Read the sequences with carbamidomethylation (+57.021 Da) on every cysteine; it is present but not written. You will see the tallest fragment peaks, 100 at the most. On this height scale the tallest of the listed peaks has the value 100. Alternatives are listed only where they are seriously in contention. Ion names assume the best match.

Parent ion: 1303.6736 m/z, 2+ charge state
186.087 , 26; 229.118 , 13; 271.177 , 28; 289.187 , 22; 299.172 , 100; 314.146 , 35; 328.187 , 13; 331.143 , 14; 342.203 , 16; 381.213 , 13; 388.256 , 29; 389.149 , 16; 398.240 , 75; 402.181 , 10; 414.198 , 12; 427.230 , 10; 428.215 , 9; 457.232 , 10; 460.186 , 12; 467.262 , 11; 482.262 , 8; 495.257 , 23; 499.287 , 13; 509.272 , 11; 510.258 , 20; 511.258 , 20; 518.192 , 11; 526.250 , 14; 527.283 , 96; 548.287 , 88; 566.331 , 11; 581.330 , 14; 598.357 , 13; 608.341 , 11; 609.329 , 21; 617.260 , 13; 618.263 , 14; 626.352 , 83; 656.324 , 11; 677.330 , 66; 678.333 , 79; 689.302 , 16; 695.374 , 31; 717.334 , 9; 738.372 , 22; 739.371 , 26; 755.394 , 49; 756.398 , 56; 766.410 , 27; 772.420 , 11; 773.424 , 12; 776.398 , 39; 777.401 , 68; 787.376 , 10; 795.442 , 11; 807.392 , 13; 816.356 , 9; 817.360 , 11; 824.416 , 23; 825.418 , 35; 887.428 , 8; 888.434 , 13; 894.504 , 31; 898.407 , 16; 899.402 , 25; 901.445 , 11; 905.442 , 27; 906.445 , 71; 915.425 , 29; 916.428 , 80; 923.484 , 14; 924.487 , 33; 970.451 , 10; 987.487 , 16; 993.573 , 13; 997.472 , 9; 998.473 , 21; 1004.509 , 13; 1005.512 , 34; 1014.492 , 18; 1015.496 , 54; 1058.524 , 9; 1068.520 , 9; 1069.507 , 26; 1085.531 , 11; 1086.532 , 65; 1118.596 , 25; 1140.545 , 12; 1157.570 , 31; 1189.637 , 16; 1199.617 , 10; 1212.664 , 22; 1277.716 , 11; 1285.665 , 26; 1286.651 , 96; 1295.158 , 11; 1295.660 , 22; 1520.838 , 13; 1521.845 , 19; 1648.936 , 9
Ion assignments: {"381.213": "y(3)+", "495.257": "y(4)+", "608.341": "y(5)+", "695.374": "y(6)+", "766.410": "y(7)+", "894.504": "y(8)+", "993.573": "y(9)+", "1277.716": "y(12)+", "1520.838": "y(15)+", "1648.936": "y(16)+", "186.087": "b(2)+", "314.146": "b(3)+", "427.230": "b(4)+", "807.392": "b(15)++", "1295.158": "parent-NH3++", "1295.660": "parent-NH3++ isotope", "1521.845": "y(15)+ isotope"}
Possible sequences:
* ANQLCDQQKGSVANVVKASLNAYK | 0.90
Modifications: only the fixed ones
Error: +1.7 ppm
Cleavages seen: 13 of 23
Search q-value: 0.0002

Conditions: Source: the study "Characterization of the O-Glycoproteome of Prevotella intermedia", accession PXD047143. Taxonomy: Prevotella intermedia ATCC 25611 = DSM 20706. Conditions of this sample: strain: ATCC 25611. The peptides result from digestion with trypsin. The measurements were made on Orbitrap Fusion Lumos.